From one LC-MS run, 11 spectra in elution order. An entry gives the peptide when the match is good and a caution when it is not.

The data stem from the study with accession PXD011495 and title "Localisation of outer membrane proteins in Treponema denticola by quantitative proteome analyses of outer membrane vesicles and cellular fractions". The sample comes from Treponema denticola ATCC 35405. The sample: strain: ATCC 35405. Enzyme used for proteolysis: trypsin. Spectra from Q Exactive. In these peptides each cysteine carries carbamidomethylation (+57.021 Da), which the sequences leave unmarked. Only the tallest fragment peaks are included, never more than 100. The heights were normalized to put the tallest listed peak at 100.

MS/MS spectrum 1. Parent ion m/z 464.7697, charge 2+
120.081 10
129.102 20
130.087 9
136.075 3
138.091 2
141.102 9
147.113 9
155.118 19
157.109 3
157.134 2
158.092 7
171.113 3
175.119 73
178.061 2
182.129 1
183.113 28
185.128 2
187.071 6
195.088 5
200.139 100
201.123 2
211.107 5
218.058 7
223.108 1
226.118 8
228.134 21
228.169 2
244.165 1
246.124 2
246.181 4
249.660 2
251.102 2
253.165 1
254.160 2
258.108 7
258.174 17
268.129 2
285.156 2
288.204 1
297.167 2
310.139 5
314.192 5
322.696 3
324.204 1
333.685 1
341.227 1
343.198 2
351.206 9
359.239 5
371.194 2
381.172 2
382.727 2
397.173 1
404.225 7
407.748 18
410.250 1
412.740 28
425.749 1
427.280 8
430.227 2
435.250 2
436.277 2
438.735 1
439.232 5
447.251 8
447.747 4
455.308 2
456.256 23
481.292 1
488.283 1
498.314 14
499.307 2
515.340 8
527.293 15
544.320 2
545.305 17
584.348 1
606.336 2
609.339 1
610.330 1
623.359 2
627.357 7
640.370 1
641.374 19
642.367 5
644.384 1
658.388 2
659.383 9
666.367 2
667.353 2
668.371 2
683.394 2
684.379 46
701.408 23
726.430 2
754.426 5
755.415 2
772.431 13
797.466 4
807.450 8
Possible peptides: unidentified

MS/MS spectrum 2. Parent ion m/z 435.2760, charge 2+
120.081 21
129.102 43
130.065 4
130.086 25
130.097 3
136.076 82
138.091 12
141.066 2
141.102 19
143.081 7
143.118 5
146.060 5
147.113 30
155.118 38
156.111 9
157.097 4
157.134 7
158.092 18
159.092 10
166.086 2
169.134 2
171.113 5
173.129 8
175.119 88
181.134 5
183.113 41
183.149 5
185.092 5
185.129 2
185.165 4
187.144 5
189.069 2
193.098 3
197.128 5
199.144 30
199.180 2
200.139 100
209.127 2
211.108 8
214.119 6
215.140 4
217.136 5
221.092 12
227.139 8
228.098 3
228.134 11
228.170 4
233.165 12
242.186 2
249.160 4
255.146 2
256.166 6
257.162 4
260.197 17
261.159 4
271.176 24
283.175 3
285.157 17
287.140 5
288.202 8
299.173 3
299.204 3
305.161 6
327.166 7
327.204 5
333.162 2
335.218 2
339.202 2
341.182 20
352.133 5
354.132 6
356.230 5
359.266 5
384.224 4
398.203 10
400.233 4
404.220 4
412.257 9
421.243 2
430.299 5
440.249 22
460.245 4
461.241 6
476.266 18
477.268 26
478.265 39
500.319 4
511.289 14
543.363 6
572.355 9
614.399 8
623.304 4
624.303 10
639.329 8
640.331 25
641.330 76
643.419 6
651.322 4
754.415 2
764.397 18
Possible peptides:
- [+26.0157]-LSGGVAVIK (confidence 90%)
Modified residues: an acetaldehyde adduct on the N-terminus | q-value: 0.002 | Protein match: Chaperonin GroEL (groEL, Q73NH7) | Location: 371-379 | Residues whose order the peaks leave open: L1-S2
What each peak is:
mz,ion
129.102,y1-H2O
130.086,y1-NH3
147.113,y1
199.144,a2
209.127,b2-H2O
227.139,b2
242.186,y2-H2O
256.166,a3
260.197,y2
341.182,b4
359.266,y3
412.257,a5
430.299,y4
440.249,b5
511.289,b6
643.419,y7

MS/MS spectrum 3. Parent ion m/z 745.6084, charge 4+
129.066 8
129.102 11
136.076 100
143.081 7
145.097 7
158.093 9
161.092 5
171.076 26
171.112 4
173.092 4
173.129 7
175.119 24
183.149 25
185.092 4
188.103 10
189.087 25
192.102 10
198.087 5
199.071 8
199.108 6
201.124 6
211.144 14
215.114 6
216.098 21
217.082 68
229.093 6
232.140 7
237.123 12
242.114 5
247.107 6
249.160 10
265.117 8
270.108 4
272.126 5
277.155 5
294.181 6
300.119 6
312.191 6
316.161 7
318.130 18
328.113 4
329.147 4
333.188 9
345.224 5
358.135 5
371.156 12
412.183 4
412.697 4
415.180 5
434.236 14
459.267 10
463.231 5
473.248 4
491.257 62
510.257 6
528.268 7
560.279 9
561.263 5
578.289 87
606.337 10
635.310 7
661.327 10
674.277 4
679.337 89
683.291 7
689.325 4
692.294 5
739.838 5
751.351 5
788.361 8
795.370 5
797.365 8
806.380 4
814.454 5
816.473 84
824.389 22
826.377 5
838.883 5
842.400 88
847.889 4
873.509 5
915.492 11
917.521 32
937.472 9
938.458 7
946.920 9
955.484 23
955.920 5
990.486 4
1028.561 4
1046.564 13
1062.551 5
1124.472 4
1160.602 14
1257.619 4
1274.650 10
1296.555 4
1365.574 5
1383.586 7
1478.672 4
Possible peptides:
- TDTPLPVHECKEEDTASIIYTSGTTGR via the M+1 peak (confidence 99%)
Modified residues: only the fixed ones | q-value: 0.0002 | Protein match: AMP-binding enzyme family protein (TDE_2186, Q73KN1) | Location: 146-172 | Residues whose order the peaks leave open: T1-D2, P6-E9, C10-S17
What each peak is:
mz,ion
136.076,imm Y
145.097,int TA-CO
158.093,y1-NH3
171.112,int TP-CO
173.092,int TA
173.129,int SI-CO
175.119,y1
183.149,int PL-CO
189.087,a2
199.071,b2-H2O
199.108,int TP
201.124,int SI
211.144,int PL
215.114,y2-NH3
217.082,b2
232.140,y2
237.123,int YT-CO
247.107,int YT-H2O
249.160,int IY-CO
265.117,int YT
277.155,int IY
294.181,int TPL-H2O
300.119,b3-H2O
312.191,int TPL
316.161,y3-NH3
318.130,b3
333.188,y3
412.697,y8-H2O(2+)
415.180,b4
434.236,y4
463.231,int PVHE
473.248,y5-H2O
491.257,y5
510.257,b5-H2O
528.268,b5
560.279,y6-H2O
561.263,y6-NH3
578.289,y6
661.327,y7-H2O
679.337,y7
751.351,int PVHECK
824.389,y8-H2O
842.400,y8
937.472,y9-H2O
938.458,y9-NH3
946.920,b17-H2O(2+)
955.484,y9
955.920,b17(2+)
990.486,b9

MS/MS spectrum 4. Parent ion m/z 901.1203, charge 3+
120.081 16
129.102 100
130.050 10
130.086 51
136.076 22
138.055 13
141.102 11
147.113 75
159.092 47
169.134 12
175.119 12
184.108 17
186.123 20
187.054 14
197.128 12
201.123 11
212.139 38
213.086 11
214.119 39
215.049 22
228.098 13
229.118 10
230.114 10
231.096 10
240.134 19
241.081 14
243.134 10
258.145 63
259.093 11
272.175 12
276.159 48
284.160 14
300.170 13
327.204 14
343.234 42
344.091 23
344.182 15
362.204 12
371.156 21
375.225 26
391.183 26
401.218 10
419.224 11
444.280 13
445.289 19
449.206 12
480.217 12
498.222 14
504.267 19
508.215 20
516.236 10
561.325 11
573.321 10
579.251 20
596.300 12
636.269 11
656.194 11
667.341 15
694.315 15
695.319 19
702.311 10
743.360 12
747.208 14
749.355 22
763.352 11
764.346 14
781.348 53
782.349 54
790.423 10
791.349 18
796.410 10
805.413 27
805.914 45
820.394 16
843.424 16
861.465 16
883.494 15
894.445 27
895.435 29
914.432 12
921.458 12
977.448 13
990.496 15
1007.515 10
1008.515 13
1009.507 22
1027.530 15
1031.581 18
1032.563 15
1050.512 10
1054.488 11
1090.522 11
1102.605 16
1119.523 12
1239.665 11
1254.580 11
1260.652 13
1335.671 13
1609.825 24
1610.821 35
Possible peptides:
- M[+15.9949]KGDETLWIPGTDHAGIATQSVVEK via the M+2 peak (confidence 98%)
Modified residues: oxidation on M1 | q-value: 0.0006 | Protein match: Valine--tRNA ligase (valS, Q73MZ2) | Location: 78-102 | Residues whose order the peaks leave open: M1-L7, P10-D13, G16-I17, T19-Q20, S21-V22
What each peak is:
mz,ion
129.102,y1-H2O
130.086,y1-NH3
147.113,y1
159.092,imm W
212.139,b2-CH4SO
258.145,y2-H2O
276.159,y2
344.182,int ETL
371.156,int PGTD
375.225,y3
401.218,int TLW
480.217,b8-H2O(2+)
508.215,int PGTDH
561.325,y5
579.251,int PGTDHA
790.423,y7
791.349,b7
796.410,y16-H2O(2+)
805.413,y16(2+)
805.914,y16(2+) iso1
861.465,y8
894.445,p-H2O(3+)
977.448,b8
1031.581,y10
1090.522,b9
1102.605,y11
1239.665,y12
1609.825,y16
1610.821,y16 iso1

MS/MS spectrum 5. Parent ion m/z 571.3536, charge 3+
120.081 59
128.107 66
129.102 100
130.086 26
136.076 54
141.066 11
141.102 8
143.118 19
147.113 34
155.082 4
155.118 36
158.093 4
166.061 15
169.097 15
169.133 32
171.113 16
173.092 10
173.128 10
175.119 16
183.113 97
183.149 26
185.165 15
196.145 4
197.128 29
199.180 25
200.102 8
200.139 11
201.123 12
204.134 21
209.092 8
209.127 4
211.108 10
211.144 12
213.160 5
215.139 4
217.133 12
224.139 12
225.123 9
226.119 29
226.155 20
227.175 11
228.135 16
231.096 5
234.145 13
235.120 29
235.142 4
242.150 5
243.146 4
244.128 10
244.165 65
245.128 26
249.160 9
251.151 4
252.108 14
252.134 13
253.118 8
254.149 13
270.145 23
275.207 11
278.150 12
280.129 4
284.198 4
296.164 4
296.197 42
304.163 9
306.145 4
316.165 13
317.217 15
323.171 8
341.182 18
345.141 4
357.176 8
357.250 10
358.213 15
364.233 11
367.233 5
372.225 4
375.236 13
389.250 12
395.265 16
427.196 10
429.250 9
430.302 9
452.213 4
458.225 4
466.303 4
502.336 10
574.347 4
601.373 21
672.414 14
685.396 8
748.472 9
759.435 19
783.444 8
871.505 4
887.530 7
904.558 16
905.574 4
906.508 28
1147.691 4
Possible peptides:
- [+26.0157]-VGLVAVDKGVFVLNKK (confidence 90%)
Modified residues: an acetaldehyde adduct on the N-terminus | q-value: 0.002 | Protein match: Complement C3 (C3, Q2UVX4) | Location: 591-606 | Residues whose order the peaks leave open: V1-G2, D7-K8, G9-V10, F11-V12
What each peak is:
mz,ion
120.081,imm F
129.102,y1-H2O
130.086,y1-NH3
147.113,y1
155.118,a2
183.113,b2
275.207,y2
284.198,int LVA
296.197,b3
304.163,int GVF
372.225,y3-NH3
389.250,y3
395.265,b4
466.303,b5
502.336,y4
574.347,y10(2+)
748.472,y6
887.530,y8-NH3
904.558,y8
1147.691,y10

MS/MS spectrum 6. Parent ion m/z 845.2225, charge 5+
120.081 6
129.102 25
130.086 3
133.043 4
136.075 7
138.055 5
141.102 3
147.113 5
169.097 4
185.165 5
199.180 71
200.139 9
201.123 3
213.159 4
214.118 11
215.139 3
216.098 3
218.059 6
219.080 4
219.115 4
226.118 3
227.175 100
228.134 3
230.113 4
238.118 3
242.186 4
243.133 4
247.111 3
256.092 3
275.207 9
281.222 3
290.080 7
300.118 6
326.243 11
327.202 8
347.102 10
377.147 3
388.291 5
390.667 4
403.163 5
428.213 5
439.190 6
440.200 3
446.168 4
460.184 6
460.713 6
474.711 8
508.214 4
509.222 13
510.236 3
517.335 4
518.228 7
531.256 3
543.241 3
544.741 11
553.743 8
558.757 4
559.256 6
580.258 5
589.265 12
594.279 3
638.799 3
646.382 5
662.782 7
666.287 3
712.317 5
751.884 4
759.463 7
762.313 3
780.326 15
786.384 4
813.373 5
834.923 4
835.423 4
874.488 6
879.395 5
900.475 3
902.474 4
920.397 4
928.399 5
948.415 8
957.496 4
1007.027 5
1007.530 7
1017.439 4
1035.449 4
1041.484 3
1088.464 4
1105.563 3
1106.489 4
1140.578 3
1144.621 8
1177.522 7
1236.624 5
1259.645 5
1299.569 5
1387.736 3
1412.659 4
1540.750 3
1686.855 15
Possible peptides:
- ILVPDSAHGTNPASAAM[+15.9949]VGCEIVNIPSDKDGNVDIEELKK via the M+2 peak (confidence 85%)
Modified residues: oxidation on M17 | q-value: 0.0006 | Protein match: Probable glycine dehydrogenase (decarboxylating) subunit 2 (gcvPB, P62031) | Location: 157-196 | Residues whose order the peaks leave open: P4-N11, P12-A16, M17-V18, G19-I22, P26-D28, G31-V33
What each peak is:
mz,ion
129.102,y1-H2O
130.086,y1-NH3
133.043,imm C(cam)
141.102,int PA-CO
147.113,y1
169.097,int PA
185.165,int LV-CO
199.180,a2
200.139,int NI-CO
213.159,int LV
214.118,int VN
215.139,int EI-CO
216.098,int TN
218.059,int GC
219.080,int AM[+15.9949]
219.115,int M[+15.9949]V-CO
227.175,b2
228.134,int NI
230.113,int ASA
242.186,int LK
243.133,int EI
247.111,int M[+15.9949]V
275.207,y2
290.080,int CE
300.118,int PDS
326.243,b3
327.202,int IVN
347.102,int GCE
377.147,int SAAM[+15.9949]
388.291,y3
403.163,int CEI
428.213,int PSDK
446.168,int VGCE
460.184,int GCEI
508.214,int PDSAH
509.222,int PDSAH iso1
517.335,y4
543.241,int PSDKD
646.382,y5
751.884,b16(2+)
759.463,y6
834.923,y15-H2O(2+)
835.423,y15-NH3(2+)
874.488,y7
900.475,y16(2+)
957.496,y17(2+)
1007.027,y18(2+)
1007.530,y18(2+) iso1
1105.563,b11
1144.621,y10
1236.624,y22(2+)
1259.645,y11
1387.736,y12
1686.855,y15

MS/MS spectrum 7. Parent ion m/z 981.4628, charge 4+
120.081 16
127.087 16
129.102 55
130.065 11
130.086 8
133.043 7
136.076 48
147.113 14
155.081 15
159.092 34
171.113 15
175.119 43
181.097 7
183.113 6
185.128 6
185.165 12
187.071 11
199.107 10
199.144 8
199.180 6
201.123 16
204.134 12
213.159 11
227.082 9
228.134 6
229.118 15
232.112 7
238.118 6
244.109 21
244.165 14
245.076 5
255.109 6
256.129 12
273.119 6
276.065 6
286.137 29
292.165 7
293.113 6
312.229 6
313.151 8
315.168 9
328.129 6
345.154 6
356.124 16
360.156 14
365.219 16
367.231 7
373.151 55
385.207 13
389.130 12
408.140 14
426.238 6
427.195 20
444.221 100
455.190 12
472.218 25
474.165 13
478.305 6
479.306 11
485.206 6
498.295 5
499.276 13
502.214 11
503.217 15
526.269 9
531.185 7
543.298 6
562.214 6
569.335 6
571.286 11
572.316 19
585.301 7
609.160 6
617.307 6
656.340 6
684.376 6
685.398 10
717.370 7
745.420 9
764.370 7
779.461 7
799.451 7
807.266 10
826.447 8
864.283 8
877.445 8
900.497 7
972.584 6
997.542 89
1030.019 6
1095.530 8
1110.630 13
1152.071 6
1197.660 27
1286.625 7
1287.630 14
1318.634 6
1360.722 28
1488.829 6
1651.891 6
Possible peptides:
- WGEVVLAGPTCDSMDIMYEDYKYSLPTNLKPGDR via the M+2 peak (confidence 99%)
Modified residues: only the fixed ones | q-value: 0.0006 | Protein match: ornithine decarboxylase (TDE_1109, Q73NP3) | Location: 326-359 | Residues whose order the peaks leave open: W1-G2, A7-D12, S13-D15, Y18-D20, P31-D33
What each peak is:
mz,ion
127.087,int GP-CO
133.043,imm C(cam)
136.076,imm Y
155.081,int GP
159.092,imm W
171.113,int PT-CO
175.119,y1
181.097,int PT-H2O
183.113,int SL-H2O
185.128,int LA
185.165,int VL-CO
187.071,int GE
199.107,int PT
199.144,int VV
201.123,int SL
213.159,int VL
228.134,int NL
229.118,int EV
238.118,int GPT-H2O
244.109,b2
245.076,int ED
256.129,int GPT
273.119,y2-NH3
276.065,int CD
292.165,int YK
293.113,int YE
312.229,int VVL
313.151,int PTN
345.154,a3
360.156,int MDI
373.151,b3
385.207,int GEVV
408.140,int YED
426.238,int LPTN
427.195,y4-NH3
444.221,y4
472.218,b4
474.165,int PTCD
499.276,y9(2+)
571.286,b5
572.316,y5
684.376,b6
685.398,y6
799.451,y7
826.447,y14(2+)
900.497,y8
997.542,y9
1030.019,y17(2+)
1095.530,y18(2+)
1110.630,y10
1152.071,y19(2+)
1197.660,y11
1318.634,y22(2+)
1360.722,y12
1488.829,y13
1651.891,y14

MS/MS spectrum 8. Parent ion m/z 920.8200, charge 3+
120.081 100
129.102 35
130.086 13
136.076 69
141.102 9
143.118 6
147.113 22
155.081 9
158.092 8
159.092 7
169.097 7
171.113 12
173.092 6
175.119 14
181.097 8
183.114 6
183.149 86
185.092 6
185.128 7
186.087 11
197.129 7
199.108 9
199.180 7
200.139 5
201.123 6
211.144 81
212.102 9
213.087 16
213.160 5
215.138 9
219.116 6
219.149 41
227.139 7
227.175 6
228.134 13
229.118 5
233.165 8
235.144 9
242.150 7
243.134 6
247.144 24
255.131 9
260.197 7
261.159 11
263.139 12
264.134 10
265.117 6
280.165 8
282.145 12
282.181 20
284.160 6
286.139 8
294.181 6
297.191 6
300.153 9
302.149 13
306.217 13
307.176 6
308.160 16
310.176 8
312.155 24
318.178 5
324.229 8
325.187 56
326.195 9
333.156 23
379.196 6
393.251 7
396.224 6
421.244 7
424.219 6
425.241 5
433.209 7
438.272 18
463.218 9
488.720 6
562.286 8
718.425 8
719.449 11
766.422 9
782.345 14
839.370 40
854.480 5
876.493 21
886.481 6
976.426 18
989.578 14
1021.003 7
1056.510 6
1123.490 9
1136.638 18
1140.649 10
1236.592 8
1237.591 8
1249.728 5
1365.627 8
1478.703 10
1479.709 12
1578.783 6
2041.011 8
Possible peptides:
- LPINPIAPTTYVLELFHGPTCNYK via the M+2 peak (confidence 99%)
Modified residues: only the fixed ones | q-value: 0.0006 | Protein match: Threonine synthase, putative (TDE_2192, Q73KM5) | Location: 85-108 | Residues whose order the peaks leave open: L1-P2, P5-A7, P8-V12, P19-C21
What each peak is:
mz,ion
120.081,imm F
129.102,y1-H2O
130.086,y1-NH3
136.076,imm Y
141.102,int AP-CO
147.113,y1
155.081,int GP
169.097,int AP
171.113,int PT-CO
181.097,int PT-H2O
183.149,a2
185.128,int IA
199.108,int PT
200.139,int IN-CO
211.144,b2
212.102,int NP
213.160,int VL
215.138,int LE-CO
228.134,int IN
233.165,int LF-CO
235.144,int YV-CO
243.134,int LE
261.159,int LF
263.139,int YV
265.117,int TY
282.145,int PTT-H2O
282.181,int PIA
300.153,int PTT
306.217,b3-H2O
310.176,y2
324.229,b3
325.187,int PIN
396.224,int NPIA
421.244,b4-NH3
424.219,y3
438.272,b4
463.218,int PTTY
488.720,y8(2+)
562.286,int PTTYV
719.449,b7
782.345,y6
839.370,y7
976.426,y8
1123.490,y9
1236.592,y10
1237.591,y10 iso1
1365.627,y11
1478.703,y12
1479.709,y12 iso1

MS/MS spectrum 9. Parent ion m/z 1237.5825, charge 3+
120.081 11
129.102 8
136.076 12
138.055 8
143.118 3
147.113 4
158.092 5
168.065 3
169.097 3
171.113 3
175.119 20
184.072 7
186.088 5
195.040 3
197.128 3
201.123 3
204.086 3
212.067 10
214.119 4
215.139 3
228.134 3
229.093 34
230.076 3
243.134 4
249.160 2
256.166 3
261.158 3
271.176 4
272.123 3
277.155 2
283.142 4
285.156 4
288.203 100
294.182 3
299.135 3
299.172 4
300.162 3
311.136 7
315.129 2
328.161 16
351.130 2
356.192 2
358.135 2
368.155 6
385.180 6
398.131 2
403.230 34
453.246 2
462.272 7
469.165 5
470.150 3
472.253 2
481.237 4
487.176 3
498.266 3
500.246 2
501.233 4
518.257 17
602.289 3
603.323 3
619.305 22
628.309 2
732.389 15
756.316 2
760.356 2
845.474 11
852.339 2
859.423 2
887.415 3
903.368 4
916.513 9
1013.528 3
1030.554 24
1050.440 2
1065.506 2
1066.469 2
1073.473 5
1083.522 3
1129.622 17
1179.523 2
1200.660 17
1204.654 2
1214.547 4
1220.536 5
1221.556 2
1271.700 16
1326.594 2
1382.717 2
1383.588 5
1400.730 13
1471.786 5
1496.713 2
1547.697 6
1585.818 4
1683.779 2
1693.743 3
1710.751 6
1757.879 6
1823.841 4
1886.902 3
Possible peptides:
- NNVGLFDVSHMGEFYIEGDNAEAAVNALITN[+0.9840]DIR via the M+1 peak (confidence 90%)
Modified residues: deamidation on N31 | Protein match: aminomethyltransferase (gcvT, Q73M82) | Location: 41-74 | Residues whose order the peaks leave open: F6-D7, S9-H10, M11-F14, G18-D19
What each peak is:
mz,ion
120.081,imm F
136.076,imm Y
143.118,int GL-CO
158.092,y1-NH3
171.113,int GL
175.119,y1
186.088,int NA
197.128,int IT-H2O
212.067,b2-NH3
214.119,int NV
215.139,int IT
229.093,b2
230.076,int DN
243.134,int IE
249.160,int YI-CO
261.158,int LF
271.176,y2-NH3
272.123,int AEA
277.155,int YI
285.156,int AVN
288.203,y2
299.172,int NAL
311.136,b3-NH3
315.129,int NAE
328.161,b3
356.192,int AAVN
358.135,int GDNA
368.155,b4-NH3
385.180,b4
403.230,y3
481.237,b5-NH3
498.266,b5
500.246,y4-H2O
501.233,y4-NH3
518.257,y4
619.305,y5
628.309,b6-NH3
732.389,y6
760.356,b7
845.474,y7
859.423,b8
916.513,y8
1013.528,y9-NH3
1030.554,y9
1065.506,b10-H2O
1083.522,b10
1129.622,y10
1200.660,y11
1271.700,y12
1382.717,y13-H2O
1383.588,b13-NH3
1400.730,y13
1471.786,y14
1547.697,b14
1585.818,y15
1693.743,b15-NH3
1710.751,b15
1757.879,y17
1823.841,b16
1886.902,y18

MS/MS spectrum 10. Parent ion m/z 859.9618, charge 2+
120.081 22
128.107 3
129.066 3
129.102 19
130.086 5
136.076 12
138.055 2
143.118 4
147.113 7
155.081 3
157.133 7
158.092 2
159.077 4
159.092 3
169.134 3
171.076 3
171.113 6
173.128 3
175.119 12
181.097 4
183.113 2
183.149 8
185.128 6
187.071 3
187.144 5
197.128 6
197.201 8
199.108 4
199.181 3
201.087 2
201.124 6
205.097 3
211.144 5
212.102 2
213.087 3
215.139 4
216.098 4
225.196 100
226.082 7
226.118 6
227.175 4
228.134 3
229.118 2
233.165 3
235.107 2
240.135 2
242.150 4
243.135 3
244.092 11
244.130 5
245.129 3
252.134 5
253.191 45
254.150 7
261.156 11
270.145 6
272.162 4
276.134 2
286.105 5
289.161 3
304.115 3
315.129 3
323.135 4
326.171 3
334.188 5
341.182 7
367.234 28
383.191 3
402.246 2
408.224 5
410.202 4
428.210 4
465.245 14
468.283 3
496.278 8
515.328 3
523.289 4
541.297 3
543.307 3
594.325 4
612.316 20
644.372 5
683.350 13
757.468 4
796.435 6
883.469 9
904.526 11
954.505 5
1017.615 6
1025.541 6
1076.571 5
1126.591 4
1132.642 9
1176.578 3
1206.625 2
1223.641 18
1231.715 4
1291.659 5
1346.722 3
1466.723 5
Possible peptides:
- [+26.0157]-IINEPTAASLAFGFNK (confidence 85%)
Modified residues: an acetaldehyde adduct on the N-terminus | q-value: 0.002 | Protein match: Chaperone protein DnaK (dnaK, Q73Q16) | Location: 165-180 | Residues whose order the peaks leave open: I1-I2
What each peak is:
mz,ion
120.081,imm F
129.102,y1-H2O
130.086,y1-NH3
147.113,y1
157.133,int LA-CO
159.077,int AS
171.113,int PT-CO
173.128,int SL-CO
181.097,int PT-H2O
183.113,int SL-H2O
185.128,int LA
199.108,int PT
201.124,int SL
205.097,int FG
216.098,int NE-CO
225.196,a2
226.082,int NE-H2O
228.134,int IN
244.092,int NE
244.130,y2-NH3
252.134,int PTA-H2O
253.191,b2
254.150,int ASL-H2O
261.156,y2
270.145,int PTA
272.162,int ASL
276.134,int AFG
341.182,int PTAA
367.234,b3
408.224,y3
465.245,y4
468.283,a4
496.278,b4
541.297,int PTAASL
612.316,y5
683.350,y6
796.435,y7
883.469,y8
954.505,y9
1025.541,y10
1126.591,y11
1206.625,y12-NH3
1223.641,y12
1466.723,y14

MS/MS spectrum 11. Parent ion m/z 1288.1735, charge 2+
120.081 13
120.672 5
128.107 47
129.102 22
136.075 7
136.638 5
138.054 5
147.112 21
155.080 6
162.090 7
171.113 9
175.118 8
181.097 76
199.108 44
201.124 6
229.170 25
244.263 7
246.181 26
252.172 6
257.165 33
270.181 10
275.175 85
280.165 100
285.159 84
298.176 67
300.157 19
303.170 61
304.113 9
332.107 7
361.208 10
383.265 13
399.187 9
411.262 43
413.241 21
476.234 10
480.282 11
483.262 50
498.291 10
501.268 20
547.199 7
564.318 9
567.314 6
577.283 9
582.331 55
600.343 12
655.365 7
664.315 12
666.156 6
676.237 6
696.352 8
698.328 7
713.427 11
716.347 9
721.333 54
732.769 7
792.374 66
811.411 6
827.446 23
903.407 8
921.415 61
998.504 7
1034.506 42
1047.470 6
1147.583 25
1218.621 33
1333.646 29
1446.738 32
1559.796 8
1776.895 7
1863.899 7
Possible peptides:
- [+42.0106]-LFPTVLSSEILDALIEAGSTDDVK (confidence 90%)
Modified residues: acetylation on the N-terminus | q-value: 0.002 | Protein match: Transcription elongation factor GreA (greA, Q73J81) | Location: 581-604 | Residues whose order the peaks leave open: L1-F2, P3-T4, S7-I10
What each peak is:
mz,ion
120.081,imm F
128.107,a1
129.102,y1-H2O
147.112,y1
171.113,int PT-CO
181.097,int PT-H2O
199.108,int PT
201.124,int TV
246.181,y2
275.175,a2
280.165,int PTV-H2O
285.159,b2-H2O
298.176,int PTV
300.157,int LDA
303.170,b2
304.113,int SSE
332.107,int TDD
361.208,y3
411.262,int PTVL
413.241,int ILDA
476.234,y4
483.262,b4-H2O
498.291,int PTVLS
501.268,b4
577.283,y5
582.331,b5-H2O
600.343,b5
664.315,y6
713.427,b6
721.333,y7
792.374,y8
903.407,y9-H2O
921.415,y9
1034.506,y10
1147.583,y11
1218.621,y12
1333.646,y13
1446.738,y14